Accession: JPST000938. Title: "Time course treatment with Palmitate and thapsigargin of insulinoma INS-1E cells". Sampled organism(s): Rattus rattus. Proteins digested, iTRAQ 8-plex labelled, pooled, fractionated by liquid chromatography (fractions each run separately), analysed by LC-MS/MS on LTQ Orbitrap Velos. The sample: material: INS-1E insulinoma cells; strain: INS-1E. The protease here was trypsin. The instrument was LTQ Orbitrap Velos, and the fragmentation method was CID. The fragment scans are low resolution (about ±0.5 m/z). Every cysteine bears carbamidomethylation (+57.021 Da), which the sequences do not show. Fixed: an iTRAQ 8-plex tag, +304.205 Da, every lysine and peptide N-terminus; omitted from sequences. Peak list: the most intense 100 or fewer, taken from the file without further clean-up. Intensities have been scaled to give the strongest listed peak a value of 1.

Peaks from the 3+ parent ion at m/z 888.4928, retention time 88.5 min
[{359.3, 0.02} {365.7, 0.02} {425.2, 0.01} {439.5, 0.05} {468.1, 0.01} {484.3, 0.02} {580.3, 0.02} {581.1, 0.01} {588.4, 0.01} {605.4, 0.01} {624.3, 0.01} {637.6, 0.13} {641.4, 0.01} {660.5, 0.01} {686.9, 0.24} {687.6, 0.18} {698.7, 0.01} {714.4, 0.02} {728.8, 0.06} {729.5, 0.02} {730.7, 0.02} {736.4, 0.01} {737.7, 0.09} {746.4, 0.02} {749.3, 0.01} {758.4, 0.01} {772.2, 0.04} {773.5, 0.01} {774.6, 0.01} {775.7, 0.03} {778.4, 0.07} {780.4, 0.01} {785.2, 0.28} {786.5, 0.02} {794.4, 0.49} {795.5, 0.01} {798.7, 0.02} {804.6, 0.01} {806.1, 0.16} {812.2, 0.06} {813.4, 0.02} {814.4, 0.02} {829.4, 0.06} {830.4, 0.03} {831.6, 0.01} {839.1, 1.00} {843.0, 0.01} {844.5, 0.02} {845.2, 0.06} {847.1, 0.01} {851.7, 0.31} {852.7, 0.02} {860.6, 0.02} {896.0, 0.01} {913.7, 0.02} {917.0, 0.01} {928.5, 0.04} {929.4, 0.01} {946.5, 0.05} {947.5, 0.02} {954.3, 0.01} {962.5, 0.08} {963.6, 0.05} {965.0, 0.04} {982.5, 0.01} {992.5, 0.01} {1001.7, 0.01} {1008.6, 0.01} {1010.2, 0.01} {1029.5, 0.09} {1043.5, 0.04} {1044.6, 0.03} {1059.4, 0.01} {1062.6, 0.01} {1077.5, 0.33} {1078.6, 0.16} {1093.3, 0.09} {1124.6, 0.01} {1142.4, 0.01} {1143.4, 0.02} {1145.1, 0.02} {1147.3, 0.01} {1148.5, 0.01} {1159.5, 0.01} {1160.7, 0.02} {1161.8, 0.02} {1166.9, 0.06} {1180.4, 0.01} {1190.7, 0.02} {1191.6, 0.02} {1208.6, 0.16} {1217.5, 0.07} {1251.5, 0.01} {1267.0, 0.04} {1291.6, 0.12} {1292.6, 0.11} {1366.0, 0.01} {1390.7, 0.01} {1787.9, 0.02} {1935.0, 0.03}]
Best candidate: ARVVFGPELVTLDPEEQFTVL, 0.99
PTMs: only the fixed ones
Theoretical neutral mass: 2662.4525 Da
Precursor mass error: +1.5 ppm
Share of listed intensity explained: 52%
Bond coverage: 14 of 20
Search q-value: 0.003
Protein: Major vault protein (Mvp, Q62667)
Specificity: one end was not made by the enzyme
Residues the ladder does not order: R2-V4, G6-L9, P14-E15
Annotation:
962.5 y8
1077.5 y9 +D
1291.6 y11 +TL
1145.1 y20++
365.7 b4++
439.5 b5++ +F
637.6 b9++
686.9 b10++ +V
737.7 b11++ +T
794.4 b12++ +L
851.7 b13++ +D
965.0 b15++ +PE
1029.5 b16++ +E
1093.3 b17++ +Q
1166.9 b18++ +F
1217.5 b19++ +T
1267.0 b20++ +V
785.2 b12-H2O++
1208.6 b19-H2O++ or b19-NH3++
963.6 y8 M+1
1078.6 y9 M+1
1292.6 y11 M+1